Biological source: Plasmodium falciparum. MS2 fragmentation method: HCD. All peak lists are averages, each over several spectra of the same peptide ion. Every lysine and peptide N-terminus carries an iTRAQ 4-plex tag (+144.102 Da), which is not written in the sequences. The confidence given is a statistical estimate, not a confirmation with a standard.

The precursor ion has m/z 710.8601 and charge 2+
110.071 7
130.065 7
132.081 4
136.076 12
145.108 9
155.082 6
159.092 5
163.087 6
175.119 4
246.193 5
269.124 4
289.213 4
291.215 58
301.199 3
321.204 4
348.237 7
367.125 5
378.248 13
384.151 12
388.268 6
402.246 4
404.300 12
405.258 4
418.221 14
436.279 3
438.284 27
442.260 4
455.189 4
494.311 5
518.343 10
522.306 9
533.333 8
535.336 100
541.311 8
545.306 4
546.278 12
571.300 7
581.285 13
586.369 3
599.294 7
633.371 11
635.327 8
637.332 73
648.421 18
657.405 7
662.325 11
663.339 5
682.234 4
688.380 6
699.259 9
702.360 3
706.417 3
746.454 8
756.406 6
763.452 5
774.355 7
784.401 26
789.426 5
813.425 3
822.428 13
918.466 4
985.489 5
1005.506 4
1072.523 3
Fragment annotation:
136.076 immonium Y
145.108 intact tag
159.092 immonium W
175.119 y1
321.204 a2
418.221 y3
546.278 y5
571.300 a4
581.285 b4-H2O
599.294 b4
822.428 y7
985.489 y8
1072.523 y9
Proposed sequence: GFSYLYGAWGR - 90%
Modified residues: only the fixed ones
Elemental formula: C66[13C]3H93N16[15N]O16